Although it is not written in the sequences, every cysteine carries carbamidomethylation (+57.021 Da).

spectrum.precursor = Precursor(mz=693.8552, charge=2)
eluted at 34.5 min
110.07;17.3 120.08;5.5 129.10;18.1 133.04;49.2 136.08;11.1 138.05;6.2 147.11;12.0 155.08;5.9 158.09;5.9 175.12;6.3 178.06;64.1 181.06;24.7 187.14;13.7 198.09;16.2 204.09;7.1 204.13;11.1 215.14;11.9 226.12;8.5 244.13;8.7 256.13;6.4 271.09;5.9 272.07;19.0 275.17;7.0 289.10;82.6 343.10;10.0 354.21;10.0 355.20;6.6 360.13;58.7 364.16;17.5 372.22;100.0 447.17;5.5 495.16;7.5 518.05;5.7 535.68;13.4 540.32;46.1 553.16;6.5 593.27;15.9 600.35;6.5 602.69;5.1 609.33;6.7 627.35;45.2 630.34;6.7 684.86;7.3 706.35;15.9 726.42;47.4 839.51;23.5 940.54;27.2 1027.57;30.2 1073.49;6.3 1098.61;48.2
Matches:
1. CQASTIVSPAPGAK (secure, 99%)
Modified residues: only the fixed ones; Formula: C58H99N17O20S; Cleavages seen: 10 of 13; Organism: Mus musculus; Measured neutral mass: 1385.696 Da; Order not shown by the fragments: C1-Q2, P9-A10, G12-A13
Peak annotations:
m/z 129.10: y1-H2O
m/z 133.04: a1
m/z 147.11: y1
m/z 155.08: internal PG
m/z 187.14: internal TI-CO
m/z 215.14: internal TI
m/z 226.12: internal APG
m/z 256.13: internal SPA
m/z 271.09: b2-H2O
m/z 272.07: b2-NH3
m/z 275.17: y3
m/z 289.10: b2
m/z 343.10: b3-NH3
m/z 354.21: y4-H2O
m/z 355.20: y4-NH3
m/z 360.13: b3
m/z 372.22: y4
m/z 447.17: b4
m/z 540.32: y6
m/z 609.33: y7-H2O
m/z 627.35: y7
m/z 684.86: parent-H2O(2+)
m/z 726.42: y8
m/z 839.51: y9
m/z 940.54: y10
m/z 1098.61: y12

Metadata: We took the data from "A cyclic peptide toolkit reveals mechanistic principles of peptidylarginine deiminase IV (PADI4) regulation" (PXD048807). This sample is of Mus musculus origin. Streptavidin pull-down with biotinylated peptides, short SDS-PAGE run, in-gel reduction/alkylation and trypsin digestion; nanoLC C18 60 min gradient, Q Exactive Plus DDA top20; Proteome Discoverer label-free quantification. Experimental condition: strain: E14 mouse embryonic stem cells; material: cell lysate; genotype: stable expression of human PADI4; extract: cyclic peptide pull-down. Protease for the digest: trypsin. The method of fragmentation was HCD.